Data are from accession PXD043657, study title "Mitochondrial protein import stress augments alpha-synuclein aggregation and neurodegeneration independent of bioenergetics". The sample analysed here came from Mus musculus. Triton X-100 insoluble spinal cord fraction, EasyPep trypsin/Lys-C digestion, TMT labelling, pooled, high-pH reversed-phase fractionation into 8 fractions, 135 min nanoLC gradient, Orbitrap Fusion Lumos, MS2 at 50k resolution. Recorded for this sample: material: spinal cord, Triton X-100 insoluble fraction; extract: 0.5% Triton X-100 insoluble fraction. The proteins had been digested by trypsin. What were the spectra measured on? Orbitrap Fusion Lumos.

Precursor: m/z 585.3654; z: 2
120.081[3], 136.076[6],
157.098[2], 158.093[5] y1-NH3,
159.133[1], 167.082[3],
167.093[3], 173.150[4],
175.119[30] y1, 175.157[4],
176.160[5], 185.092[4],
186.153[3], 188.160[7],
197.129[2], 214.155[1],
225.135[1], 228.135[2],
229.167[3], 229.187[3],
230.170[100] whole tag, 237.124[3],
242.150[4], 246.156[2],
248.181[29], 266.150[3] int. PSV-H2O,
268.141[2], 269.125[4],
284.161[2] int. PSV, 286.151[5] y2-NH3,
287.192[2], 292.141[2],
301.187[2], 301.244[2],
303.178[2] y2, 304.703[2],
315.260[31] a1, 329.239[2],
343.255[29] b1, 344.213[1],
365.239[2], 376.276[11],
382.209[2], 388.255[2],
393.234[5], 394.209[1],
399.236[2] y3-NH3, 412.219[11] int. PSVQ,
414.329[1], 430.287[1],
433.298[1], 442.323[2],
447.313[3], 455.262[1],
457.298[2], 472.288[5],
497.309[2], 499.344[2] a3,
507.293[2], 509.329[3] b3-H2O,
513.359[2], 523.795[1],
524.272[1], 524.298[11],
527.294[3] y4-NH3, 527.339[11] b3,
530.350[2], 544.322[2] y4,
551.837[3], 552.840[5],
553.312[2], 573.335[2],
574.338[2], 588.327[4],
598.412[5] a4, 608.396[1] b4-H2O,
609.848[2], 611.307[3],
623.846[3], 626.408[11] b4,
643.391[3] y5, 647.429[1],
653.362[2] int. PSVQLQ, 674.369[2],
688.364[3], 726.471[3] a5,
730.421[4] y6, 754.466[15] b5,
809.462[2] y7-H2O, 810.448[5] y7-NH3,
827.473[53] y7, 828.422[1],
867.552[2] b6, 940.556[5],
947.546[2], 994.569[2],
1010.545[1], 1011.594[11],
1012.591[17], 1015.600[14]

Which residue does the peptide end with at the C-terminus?
That is arginine (R).

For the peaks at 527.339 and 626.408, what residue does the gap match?
Subtraction gives 99.069, which matches the residue mass of valine (V) (99.068).

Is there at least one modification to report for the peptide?
Yes. Mods: a TMT 6/10/11-plex tag on the N-terminus.

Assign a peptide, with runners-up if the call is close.
[TMT6plex]-LPSVQLQR
Match confidence: 99%
Could also be: n/a

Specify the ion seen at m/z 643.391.
The ion at m/z 643.391 is y5, corresponding to the last 5 residues (VQLQR), charge 1+.

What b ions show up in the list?
b1, b3, b4, b5 and b6.